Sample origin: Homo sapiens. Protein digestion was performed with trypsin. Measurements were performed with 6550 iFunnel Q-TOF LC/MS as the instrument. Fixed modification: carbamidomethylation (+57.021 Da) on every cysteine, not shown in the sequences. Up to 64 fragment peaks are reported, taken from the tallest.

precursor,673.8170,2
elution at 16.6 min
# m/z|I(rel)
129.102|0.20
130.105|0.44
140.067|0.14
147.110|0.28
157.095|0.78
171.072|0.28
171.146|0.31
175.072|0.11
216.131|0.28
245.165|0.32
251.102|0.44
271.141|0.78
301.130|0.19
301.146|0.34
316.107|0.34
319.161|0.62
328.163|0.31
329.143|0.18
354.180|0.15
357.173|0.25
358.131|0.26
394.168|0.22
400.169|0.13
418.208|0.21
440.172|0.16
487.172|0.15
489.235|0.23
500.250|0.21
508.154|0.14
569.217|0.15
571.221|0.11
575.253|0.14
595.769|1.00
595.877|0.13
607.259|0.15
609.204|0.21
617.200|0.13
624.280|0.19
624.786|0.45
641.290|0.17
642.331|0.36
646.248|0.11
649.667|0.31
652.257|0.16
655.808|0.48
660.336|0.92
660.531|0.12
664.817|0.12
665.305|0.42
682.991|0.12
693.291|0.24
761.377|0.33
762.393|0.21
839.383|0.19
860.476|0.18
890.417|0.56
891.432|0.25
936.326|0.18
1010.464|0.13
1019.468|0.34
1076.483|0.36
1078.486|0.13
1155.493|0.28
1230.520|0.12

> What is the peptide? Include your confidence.
VGNGEETPMIGDK
Est. probability: 99%

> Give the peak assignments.
a2 = 129.102, y1 = 147.110, b2 = 157.095, b3 = 271.141, y3-H2O = 301.146, y3 = 319.161, b4 = 328.163, internal GNGE = 358.131, b5-NH3 = 440.172, b6-NH3 = 569.217, y11++ = 595.769, y12++ = 624.280, y6-H2O = 642.331, y6 = 660.336, p-H2O++ = 664.817, p-NH3++ = 665.305, y7 = 761.377, y8 = 890.417, b10-H2O = 1010.464, y9 = 1019.468, y10 = 1076.483, y12-NH3 = 1230.520

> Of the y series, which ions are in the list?
y1, y3, y6, y7, y8, y9, y10, y11 and y12.

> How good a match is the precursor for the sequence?
The m/z calculates to 673.8165, so the error is +0.8 ppm.

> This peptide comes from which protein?
Peptidyl-prolyl cis-trans isomerase FKBP5 (FKBP5, Q13451), residues 40 to 52.

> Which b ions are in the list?
b2, b3 and b4.